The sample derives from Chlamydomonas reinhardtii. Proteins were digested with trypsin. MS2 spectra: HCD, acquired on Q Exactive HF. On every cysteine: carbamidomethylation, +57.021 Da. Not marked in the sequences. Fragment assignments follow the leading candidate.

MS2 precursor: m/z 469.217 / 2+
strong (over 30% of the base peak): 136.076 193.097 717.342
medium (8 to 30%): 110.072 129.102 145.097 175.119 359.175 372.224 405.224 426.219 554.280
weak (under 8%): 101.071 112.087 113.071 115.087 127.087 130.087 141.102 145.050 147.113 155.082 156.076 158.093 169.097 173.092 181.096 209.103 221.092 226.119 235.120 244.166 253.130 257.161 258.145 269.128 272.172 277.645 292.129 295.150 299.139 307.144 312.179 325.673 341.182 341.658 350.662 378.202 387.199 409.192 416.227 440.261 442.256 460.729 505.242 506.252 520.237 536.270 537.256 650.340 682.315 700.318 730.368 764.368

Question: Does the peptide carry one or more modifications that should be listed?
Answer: No, there is none to report.

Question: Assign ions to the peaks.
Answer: 175.119 = y1; 312.179 = y2; 426.219 = y3; 554.280 = y4; 277.645 = y4^2; 717.342 = y5; 359.175 = y5^2; 221.092 = b2; 158.093 = y1-17; 295.150 = y2-17; 409.192 = y3-17; 536.270 = y4-18; 537.256 = y4-17; 269.128 = y4-17^2; 700.318 = y5-17; 350.662 = y5-17^2; 193.097 = a2; 292.129 = internal YQ; 101.071 = Imm-Q; 110.072 = Imm-H; 112.087 = Imm-R-17; 136.076 = Imm-Y

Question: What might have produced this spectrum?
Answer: GYYQNHR (near certain, 98%)

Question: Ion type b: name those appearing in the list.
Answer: b2.

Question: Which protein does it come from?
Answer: ALA-interacting subunit (CHLRE_06g278300v5, A0A2K3DPF9), residues 128 to 134.